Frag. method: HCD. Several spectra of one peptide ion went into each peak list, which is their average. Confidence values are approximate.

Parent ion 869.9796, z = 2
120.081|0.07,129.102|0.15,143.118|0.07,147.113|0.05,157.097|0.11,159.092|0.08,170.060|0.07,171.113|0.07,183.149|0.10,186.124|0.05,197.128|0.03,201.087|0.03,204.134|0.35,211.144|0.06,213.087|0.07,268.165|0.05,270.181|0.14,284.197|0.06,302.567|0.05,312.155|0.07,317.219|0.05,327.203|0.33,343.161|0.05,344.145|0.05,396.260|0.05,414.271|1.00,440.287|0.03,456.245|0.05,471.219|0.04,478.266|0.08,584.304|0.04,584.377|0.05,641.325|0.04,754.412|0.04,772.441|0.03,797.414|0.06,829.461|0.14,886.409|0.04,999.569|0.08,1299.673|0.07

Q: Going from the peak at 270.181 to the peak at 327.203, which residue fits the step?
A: A difference of 57.022 is observed; it matches glycine (G), residue mass 57.021.

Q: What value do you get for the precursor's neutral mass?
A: 1737.945 Da, which is the difference m/z − 1.00728 multiplied by 2.

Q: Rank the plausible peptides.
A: (carb)-ILGLGDQGIGGMGIPIGK
Confidence: very high

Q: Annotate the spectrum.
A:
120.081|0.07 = ?,129.102|0.15 = a1,143.118|0.07 = int(LG-CO),147.113|0.05 = y1,157.097|0.11 = b1,159.092|0.08 = ?,170.060|0.07 = ?,171.113|0.07 = int(LG),183.149|0.10 = int(IP-CO),186.124|0.05 = y2-H2O,197.128|0.03 = ?,201.087|0.03 = ?,204.134|0.35 = y2,211.144|0.06 = int(IP),213.087|0.07 = ?,268.165|0.05 = int(GIP),270.181|0.14 = b2,284.197|0.06 = int(LGL),302.567|0.05 = ?,312.155|0.07 = ?,317.219|0.05 = y3,327.203|0.33 = b3,343.161|0.05 = int(GLGD),344.145|0.05 = ?,396.260|0.05 = y4-H2O,414.271|1.00 = y4,440.287|0.03 = b4,456.245|0.05 = ?,471.219|0.04 = ?,478.266|0.08 = ?,584.304|0.04 = ?,584.377|0.05 = y6,641.325|0.04 = ?,754.412|0.04 = ?,772.441|0.03 = y8,797.414|0.06 = b8,829.461|0.14 = y9,886.409|0.04 = ?,999.569|0.08 = y11,1299.673|0.07 = y14